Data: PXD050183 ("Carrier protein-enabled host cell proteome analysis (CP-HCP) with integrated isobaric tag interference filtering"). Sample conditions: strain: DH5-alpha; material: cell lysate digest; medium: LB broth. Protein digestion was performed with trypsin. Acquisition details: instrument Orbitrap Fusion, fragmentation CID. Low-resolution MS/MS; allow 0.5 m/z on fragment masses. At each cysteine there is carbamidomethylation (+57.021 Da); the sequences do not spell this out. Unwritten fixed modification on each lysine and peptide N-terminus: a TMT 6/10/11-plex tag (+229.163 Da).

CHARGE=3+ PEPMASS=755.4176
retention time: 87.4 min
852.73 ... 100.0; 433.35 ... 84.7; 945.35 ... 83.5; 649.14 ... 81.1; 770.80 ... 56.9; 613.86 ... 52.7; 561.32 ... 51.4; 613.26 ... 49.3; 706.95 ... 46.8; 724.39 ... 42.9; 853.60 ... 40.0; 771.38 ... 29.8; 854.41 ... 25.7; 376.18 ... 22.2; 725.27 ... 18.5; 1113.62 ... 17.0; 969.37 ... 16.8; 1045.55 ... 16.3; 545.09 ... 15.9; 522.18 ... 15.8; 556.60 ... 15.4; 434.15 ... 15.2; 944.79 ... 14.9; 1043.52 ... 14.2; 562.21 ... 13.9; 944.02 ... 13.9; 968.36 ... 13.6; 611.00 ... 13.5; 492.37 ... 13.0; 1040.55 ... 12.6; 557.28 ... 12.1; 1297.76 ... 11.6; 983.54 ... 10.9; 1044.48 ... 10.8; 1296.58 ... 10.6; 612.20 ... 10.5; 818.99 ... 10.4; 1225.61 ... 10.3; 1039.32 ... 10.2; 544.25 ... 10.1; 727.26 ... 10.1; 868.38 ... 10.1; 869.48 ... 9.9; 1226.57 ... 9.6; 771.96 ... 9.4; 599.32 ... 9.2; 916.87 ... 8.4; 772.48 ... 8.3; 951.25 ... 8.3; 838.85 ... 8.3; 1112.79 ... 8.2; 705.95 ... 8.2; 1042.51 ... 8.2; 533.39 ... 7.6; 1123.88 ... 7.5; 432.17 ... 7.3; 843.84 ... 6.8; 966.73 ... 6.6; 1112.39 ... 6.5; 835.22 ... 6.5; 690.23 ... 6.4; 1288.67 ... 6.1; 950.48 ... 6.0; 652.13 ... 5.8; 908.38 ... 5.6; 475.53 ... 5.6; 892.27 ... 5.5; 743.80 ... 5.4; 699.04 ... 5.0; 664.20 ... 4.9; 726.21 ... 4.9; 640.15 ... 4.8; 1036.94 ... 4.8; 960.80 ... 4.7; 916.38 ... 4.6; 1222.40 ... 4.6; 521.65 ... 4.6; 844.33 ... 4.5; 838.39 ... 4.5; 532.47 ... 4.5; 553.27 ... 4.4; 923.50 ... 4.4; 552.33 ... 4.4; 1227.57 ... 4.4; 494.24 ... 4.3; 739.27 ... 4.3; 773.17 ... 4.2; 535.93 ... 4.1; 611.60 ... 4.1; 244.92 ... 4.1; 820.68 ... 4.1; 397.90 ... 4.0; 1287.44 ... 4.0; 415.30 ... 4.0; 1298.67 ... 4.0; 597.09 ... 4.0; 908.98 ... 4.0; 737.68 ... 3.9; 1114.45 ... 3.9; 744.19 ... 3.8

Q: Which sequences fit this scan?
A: MIAPILDEIADEYQGK (high)

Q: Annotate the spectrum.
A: 376.18 y1; 415.30 y2-18; 433.35 y2; 434.15 y2 13C; 544.25 y3-17; 557.28 b8(2+); 561.32 y3; 562.21 y3 13C; 613.26 b9(2+); 649.14 b10(2+); 699.04 y10(2+); 724.39 y4; 725.27 y4 13C; 770.80 b12(2+); 852.73 b13(2+); 868.38 b6; 916.87 b14(2+); 945.35 b15(2+); 950.48 y6-18; 968.36 y6; 983.54 b7; 1039.32 y7; 1112.79 b8; 1225.61 b9; 1226.57 b9 13C; 1296.58 b10